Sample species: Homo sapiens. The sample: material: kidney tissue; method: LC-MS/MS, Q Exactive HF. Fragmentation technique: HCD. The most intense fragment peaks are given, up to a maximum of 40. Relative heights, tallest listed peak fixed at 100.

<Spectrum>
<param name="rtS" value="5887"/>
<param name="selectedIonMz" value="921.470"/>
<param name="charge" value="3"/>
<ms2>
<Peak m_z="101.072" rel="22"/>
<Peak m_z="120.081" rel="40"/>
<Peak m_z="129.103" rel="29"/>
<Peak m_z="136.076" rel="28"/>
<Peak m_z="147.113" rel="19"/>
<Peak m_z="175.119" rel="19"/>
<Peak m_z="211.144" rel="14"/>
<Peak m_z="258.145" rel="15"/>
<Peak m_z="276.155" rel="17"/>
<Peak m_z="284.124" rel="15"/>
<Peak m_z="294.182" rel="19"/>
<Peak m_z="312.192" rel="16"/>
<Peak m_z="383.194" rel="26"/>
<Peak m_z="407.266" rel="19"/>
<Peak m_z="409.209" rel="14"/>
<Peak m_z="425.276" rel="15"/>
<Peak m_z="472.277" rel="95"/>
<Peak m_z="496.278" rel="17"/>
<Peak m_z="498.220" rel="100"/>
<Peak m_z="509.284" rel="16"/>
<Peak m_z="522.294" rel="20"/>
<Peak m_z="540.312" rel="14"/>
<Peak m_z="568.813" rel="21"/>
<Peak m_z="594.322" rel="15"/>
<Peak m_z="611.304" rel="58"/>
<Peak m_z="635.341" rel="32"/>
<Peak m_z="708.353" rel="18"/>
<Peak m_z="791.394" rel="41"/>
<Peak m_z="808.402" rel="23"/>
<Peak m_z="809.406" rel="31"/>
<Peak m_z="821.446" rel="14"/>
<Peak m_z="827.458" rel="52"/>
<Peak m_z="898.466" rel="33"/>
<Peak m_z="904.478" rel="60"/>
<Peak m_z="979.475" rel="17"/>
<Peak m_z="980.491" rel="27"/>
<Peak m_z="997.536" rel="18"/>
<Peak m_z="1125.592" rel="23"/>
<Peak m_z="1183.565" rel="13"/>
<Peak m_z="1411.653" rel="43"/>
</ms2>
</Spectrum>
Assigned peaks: 147.113 = y1 +K; 276.155 = y2 +E; 472.277 = y4 +PV; 635.341 = y5 +Y; 979.475 = y8 +NTE; 1183.565 = y10 +GF; 1411.653 = y13 +GGN; 540.312 = b5; 898.466 = b9; 997.536 = b10 +V; 1125.592 = b11 +Q; 129.103 = y1-H2O; 258.145 = y2-H2O; 594.322 = b6-NH3; 101.072 = immonium Q; 120.081 = immonium F; 136.076 = immonium Y
Peptide: IANQLATDAVQILGGNGFNTEYPVEK
Confidence in the match: 90%
Next best: none
Intensity explained: 42%; Cleavages seen: 11 of 25; Residues the ladder does not order: I1-L5, A6-A9, G14-N16, G17-F18, N19-E21, P23-V24